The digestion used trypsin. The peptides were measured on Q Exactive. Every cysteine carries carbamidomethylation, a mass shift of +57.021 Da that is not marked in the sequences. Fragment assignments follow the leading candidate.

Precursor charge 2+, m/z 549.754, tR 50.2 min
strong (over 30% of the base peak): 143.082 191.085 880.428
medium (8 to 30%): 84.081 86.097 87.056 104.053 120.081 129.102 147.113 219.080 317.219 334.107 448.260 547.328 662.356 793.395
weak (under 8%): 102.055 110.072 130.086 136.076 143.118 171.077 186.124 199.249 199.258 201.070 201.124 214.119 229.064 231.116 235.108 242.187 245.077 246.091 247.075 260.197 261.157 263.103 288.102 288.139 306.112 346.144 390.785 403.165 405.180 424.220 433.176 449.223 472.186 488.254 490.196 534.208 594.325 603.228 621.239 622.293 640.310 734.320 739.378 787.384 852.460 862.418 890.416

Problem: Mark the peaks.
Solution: imm K-NH3 (84.081), imm L/I (86.097), imm M (104.053), y1-H2O (129.102), y1-NH3 (130.086), y1 (147.113), a2 (191.085), b2-H2O (201.070), b2 (219.080), VM internal (231.116), y2-H2O (242.187), MD internal (247.075), y2 (260.197), b3-H2O (288.102), VMG internal (288.139), b3 (306.112), y3 (317.219), SMD internal (334.107), MDV internal (346.144), DVMG internal (403.165), SMDV internal (433.176), y4 (448.260), y5 (547.328), y6 (662.356), y7 (793.395), y8-H2O (862.418), y8 (880.428)

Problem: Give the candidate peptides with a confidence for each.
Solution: SMSMDVMGIK 99%

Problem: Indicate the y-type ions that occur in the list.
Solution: y1, y2, y3, y4, y5, y6, y7 and y8.

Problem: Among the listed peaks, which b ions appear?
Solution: b2 and b3.

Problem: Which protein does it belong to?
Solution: Pyridine nucleotide-disulfide oxidoreductase (FUT82_17000, A0A0B7GSM5, Treponema phagedenis), residues 770 to 779.

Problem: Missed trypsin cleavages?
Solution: No, none.